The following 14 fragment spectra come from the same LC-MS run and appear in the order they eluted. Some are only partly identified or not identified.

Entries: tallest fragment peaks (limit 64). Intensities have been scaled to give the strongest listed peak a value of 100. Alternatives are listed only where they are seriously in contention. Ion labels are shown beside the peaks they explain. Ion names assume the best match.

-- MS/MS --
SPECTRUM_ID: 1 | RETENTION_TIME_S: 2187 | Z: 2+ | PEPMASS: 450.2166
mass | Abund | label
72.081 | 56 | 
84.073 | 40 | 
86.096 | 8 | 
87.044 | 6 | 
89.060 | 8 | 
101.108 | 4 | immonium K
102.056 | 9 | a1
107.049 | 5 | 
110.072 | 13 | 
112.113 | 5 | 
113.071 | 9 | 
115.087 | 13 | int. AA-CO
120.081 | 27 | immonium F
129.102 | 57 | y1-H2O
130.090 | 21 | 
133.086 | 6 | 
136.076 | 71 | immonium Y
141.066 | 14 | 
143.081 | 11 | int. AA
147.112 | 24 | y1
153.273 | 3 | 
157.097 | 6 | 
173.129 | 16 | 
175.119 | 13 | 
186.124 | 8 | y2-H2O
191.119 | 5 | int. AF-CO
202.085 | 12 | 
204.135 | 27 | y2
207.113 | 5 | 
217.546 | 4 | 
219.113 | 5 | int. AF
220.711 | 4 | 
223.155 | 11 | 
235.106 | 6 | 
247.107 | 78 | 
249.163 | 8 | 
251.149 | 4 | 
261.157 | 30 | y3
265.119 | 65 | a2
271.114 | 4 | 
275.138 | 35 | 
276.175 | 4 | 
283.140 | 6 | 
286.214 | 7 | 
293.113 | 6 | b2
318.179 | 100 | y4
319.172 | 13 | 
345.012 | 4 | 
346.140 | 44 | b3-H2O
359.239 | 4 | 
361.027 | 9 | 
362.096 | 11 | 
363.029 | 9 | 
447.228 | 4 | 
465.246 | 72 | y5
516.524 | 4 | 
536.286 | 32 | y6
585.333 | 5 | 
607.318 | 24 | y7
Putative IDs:
#1 EYAAFGGGK (prob. 99%)
Theoretical neutral mass: 898.4185 Da; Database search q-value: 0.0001; Species: Streptococcus pneumoniae

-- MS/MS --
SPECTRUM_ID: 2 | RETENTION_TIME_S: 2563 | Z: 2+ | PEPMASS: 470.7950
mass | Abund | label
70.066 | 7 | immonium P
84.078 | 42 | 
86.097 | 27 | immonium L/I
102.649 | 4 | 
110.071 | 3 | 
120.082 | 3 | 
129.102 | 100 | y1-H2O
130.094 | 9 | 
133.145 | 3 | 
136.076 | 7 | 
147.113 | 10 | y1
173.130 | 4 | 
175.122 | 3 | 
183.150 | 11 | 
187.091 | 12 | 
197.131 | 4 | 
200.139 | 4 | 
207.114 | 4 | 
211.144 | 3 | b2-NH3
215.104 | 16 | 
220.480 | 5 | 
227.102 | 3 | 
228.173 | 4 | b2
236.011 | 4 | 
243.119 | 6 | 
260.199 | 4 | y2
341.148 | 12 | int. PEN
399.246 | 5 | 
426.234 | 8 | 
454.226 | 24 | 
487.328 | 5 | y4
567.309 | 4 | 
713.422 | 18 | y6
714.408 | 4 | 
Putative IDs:
#1 KVPENLIK (prob. 98%)
Theoretical neutral mass: 939.5753 Da; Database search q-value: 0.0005; Species: Streptococcus pneumoniae

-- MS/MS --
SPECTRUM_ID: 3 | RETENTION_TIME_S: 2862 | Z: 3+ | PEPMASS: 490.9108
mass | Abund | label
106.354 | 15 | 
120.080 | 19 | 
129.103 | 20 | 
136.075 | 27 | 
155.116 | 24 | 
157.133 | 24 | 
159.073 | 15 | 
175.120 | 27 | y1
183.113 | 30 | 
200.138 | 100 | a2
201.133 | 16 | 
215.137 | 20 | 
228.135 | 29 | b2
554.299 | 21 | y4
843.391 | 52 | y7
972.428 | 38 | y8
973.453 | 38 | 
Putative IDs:
#1 NLSAIESSDIHER (prob. 90%)
Theoretical neutral mass: 1469.7110 Da; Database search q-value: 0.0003; Species: Streptococcus pneumoniae

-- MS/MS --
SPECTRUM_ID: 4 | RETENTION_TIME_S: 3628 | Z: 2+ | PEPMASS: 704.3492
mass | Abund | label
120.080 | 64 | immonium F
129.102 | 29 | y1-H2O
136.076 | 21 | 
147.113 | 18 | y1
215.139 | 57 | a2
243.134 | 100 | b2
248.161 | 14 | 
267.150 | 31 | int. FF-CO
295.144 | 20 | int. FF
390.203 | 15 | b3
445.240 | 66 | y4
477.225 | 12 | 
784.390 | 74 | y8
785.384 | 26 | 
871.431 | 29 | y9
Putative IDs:
#1 LEFFSPGANPSNK (prob. 99%)
Theoretical neutral mass: 1406.6830 Da; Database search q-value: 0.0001; Species: Streptococcus pneumoniae

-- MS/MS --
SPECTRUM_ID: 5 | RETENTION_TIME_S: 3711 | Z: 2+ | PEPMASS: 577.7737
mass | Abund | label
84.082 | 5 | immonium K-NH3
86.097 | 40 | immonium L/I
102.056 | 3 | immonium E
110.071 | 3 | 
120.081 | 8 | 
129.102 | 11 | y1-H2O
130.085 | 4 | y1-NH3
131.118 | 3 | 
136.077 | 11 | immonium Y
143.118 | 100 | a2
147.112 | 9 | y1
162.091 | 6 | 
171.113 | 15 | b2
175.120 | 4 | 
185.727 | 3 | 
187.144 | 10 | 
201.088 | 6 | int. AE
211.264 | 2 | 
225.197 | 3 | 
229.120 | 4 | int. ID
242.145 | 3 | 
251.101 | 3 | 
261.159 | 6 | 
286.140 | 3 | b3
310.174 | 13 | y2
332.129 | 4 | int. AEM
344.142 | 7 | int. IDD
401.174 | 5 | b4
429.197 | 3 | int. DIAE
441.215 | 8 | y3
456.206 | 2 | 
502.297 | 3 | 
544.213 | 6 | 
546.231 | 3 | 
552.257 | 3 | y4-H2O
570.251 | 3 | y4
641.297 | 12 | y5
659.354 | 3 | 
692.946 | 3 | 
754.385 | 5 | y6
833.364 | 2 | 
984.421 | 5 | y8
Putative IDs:
#1 GIDDIAEMYK (prob. 99%)
Theoretical neutral mass: 1153.5325 Da; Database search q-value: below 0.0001; Species: Streptococcus pneumoniae

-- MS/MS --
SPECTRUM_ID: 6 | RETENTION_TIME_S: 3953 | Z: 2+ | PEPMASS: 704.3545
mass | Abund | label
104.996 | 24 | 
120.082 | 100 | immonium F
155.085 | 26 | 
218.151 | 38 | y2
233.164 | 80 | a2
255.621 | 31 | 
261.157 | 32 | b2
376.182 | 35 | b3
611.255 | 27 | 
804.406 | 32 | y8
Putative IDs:
#1 IFDLDGDAETLAK (prob. 90%)
Theoretical neutral mass: 1406.6929 Da; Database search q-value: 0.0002; Species: Streptococcus pneumoniae

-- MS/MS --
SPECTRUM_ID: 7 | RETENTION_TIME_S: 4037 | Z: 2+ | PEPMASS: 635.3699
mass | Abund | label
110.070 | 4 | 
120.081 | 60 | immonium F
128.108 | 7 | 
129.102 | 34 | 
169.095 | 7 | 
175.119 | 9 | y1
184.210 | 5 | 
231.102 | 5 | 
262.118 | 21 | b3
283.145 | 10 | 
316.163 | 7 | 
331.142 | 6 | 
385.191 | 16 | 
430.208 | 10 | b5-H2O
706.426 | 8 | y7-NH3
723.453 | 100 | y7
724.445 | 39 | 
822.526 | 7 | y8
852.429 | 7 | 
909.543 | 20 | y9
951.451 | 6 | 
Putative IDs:
#1 GGFVSVPPVIAAR (prob. 90%)
Theoretical neutral mass: 1268.7241 Da; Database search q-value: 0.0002; Species: Streptococcus pneumoniae

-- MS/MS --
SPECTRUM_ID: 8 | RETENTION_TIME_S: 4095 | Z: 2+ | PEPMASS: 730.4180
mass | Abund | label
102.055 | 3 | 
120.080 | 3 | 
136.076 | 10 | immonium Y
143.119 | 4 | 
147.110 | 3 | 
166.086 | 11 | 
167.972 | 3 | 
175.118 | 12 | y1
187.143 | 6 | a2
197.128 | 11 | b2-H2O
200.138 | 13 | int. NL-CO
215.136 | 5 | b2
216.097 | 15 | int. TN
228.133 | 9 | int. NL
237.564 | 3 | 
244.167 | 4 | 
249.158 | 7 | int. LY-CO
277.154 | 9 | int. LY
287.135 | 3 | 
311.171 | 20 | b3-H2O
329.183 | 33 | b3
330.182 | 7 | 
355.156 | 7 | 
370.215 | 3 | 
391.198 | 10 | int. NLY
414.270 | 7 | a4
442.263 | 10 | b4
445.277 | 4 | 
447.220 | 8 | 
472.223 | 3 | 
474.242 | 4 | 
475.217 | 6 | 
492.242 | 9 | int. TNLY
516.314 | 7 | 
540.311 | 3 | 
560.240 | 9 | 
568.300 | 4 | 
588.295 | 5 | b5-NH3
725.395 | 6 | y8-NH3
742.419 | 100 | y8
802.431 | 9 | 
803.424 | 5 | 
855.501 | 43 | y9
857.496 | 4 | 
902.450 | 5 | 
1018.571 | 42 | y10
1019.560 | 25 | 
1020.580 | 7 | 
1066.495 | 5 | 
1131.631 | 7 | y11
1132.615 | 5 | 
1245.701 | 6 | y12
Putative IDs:
#1 ITNLYLPSGGVGLR (prob. 90%)
Theoretical neutral mass: 1458.8195 Da; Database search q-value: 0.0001; Species: Streptococcus pneumoniae

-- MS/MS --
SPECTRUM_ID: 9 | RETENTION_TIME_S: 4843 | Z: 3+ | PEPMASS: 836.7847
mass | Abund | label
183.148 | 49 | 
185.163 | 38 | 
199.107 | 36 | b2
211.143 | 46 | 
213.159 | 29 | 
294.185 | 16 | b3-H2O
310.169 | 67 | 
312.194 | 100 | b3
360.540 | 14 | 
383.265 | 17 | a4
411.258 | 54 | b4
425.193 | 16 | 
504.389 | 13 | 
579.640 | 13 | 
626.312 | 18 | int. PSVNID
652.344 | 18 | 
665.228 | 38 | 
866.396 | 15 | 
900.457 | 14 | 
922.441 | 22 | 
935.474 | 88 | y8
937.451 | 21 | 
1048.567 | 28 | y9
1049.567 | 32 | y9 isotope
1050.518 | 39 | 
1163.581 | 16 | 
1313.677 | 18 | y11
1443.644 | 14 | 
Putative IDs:
#1 TPIVLAGTVDVEHQLPSVNIDYK (prob. 90%)
Theoretical neutral mass: 2507.3272 Da; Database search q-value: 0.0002; Species: Streptococcus pneumoniae

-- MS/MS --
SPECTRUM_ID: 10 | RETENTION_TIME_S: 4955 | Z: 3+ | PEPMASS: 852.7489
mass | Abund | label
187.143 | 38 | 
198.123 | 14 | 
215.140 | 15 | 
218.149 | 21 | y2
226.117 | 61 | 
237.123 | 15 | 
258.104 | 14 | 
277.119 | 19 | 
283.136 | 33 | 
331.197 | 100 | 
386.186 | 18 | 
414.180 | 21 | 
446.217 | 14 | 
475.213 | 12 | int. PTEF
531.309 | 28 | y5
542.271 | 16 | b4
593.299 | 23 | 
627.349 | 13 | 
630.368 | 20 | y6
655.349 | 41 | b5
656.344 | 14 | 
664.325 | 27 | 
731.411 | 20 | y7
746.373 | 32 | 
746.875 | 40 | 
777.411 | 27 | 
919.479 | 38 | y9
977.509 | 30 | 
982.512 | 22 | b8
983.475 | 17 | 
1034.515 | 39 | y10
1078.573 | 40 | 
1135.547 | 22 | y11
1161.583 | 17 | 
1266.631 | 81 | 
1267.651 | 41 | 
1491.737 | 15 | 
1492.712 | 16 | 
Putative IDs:
#1 KFHELPTEFEYTDGMTVAEIAK (prob. 90%)
Theoretical neutral mass: 2555.2254 Da; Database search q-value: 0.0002; Species: Streptococcus pneumoniae
Probable co-eluting peptide: TLPQGMTSLLAFDPSK [z=2] - y3 331.197, y6 664.325, y7 777.411, y10 1078.573, y12 1266.631, y14 1491.737

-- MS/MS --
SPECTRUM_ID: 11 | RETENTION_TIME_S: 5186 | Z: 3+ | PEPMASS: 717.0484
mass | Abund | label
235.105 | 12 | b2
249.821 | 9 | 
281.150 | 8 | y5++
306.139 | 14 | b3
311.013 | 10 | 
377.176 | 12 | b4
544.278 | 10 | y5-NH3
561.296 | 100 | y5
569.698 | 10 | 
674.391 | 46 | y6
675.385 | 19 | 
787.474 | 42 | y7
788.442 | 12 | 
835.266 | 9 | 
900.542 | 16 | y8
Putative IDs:
#1 YAAAQAWLTDSALIIPTTSR (prob. 90%)
Theoretical neutral mass: 2148.1215 Da; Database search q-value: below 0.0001; Species: Streptococcus pneumoniae

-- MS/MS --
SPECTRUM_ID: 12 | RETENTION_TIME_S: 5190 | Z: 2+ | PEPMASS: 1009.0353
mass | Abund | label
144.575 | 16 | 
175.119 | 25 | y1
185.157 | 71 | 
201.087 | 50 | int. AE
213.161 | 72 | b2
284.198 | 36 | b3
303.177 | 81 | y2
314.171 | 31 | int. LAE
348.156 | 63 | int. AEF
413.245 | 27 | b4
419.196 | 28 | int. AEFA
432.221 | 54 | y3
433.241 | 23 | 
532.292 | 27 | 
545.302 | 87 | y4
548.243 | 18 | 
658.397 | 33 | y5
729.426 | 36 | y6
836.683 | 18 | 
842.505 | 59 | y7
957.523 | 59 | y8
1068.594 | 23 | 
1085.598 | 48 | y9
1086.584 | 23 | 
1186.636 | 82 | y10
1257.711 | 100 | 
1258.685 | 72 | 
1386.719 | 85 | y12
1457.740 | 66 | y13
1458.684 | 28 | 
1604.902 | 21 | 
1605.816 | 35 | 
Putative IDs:
#1 VLAEFAEATQDIAIIEQR (prob. 99%)
Theoretical neutral mass: 2016.0528 Da; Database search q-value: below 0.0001; Species: Streptococcus pneumoniae

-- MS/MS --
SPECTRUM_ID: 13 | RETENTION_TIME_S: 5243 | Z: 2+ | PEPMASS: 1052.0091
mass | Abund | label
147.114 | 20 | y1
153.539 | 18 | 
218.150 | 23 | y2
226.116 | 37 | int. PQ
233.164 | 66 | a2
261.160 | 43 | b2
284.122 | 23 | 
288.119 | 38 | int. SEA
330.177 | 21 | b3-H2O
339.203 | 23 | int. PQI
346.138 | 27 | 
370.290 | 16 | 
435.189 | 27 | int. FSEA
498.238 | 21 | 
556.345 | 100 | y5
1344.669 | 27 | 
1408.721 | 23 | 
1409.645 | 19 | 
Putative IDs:
#1 LFSEAFSDFLM(ox)ENPQIAK (prob. 60%)

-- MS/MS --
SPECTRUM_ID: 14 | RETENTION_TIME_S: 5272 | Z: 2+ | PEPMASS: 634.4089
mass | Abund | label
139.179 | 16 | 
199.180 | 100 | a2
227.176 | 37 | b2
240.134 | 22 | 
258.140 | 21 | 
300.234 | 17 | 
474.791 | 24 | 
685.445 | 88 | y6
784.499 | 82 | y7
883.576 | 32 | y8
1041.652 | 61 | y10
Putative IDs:
#1 LIGTVVGLLNIR (prob. 90%)
Theoretical neutral mass: 1266.8024 Da; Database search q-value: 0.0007; Species: Streptococcus pneumoniae

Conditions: The sample originates from Streptococcus pneumoniae TIGR4. The study checks for ribosomal protein bL27 and its N-terminal processing in purified 70S ribosomes of Streptococcus pneumoniae. Ribosomes from wild-type TIGR4 are compared with those from a TIGR4 mutant lacking the Prp protease, one run each. Experimental condition: strain: TIGR4; material: purified 70S ribosome; extract: in-gel trypsin digest, three gel slices. The enzyme used for digestion was trypsin. Which instrument? Q Exactive HF.